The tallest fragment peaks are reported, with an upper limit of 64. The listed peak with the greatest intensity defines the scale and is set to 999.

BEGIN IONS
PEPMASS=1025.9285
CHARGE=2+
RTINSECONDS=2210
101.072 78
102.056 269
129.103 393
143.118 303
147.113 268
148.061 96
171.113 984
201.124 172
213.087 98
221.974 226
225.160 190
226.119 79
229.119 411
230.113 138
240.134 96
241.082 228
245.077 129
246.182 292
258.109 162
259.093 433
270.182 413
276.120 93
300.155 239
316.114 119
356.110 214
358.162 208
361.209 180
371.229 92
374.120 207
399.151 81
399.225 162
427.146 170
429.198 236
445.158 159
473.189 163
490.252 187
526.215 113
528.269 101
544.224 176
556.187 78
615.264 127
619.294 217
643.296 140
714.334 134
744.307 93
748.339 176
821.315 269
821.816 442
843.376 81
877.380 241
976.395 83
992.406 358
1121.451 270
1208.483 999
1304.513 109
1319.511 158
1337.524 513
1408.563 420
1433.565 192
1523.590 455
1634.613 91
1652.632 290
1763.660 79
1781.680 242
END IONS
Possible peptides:
1. VAVEEDAESEDEEEEDVK: almost certain
Modifications: none | Elemental formula: C82H127N19O42 | Mass error: +1.9 ppm | Matched intensity: 79% | Bonds covered: 17 of 17 | Protein's organism: Homo sapiens | Stretches of unproven order: none
Peak assignments:
| m/z | ion |
|---|---|
| 1208.483 | y10 |
| 171.113 | b2 |
| 1337.524 | y11 |
| 1523.590 | y13 |
| 259.093 | internal EE |
| 1408.563 | y12 |
| 270.182 | b3 |
| 229.119 | internal VE |
| 129.103 | y1-H2O |
| 992.406 | y8 |
| 143.118 | a2 |
| 246.182 | y2 |
| 1652.632 | y14 |
| 1121.451 | y9 |
| 102.056 | immonium E |
| 147.113 | y1 |
| 1781.680 | y15 |
| 877.380 | y7 |
| 300.155 | internal AVE |
| 429.198 | internal AVEE |
| 241.082 | internal EE-H2O |
| 619.294 | y5 |
| 356.110 | internal EED-H2O |
| 358.162 | internal VEE |
| 374.120 | internal EED |
| 490.252 | y4 |
| 361.209 | y3 |
| 748.339 | y6 |
| 201.124 | internal VE-CO |
| 473.189 | internal VEED |
| 399.225 | b4 |
| 445.158 | internal EEDA |
| 1319.511 | y11-H2O |
| 643.296 | b6 |
| 714.334 | b7 |
| 245.077 | internal ED |
| 316.114 | internal EDA |
| 528.269 | b5 |
| 371.229 | a4 |
| 1634.613 | y14-H2O |
| 976.395 | y17²⁺ |
| 843.376 | b8 |
| 1763.660 | y15-H2O |

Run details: Sample origin: Homo sapiens. Sample details: material: bladder tissue; method: LC-MS/MS, Q Exactive HF. Fragmentation was done with HCD.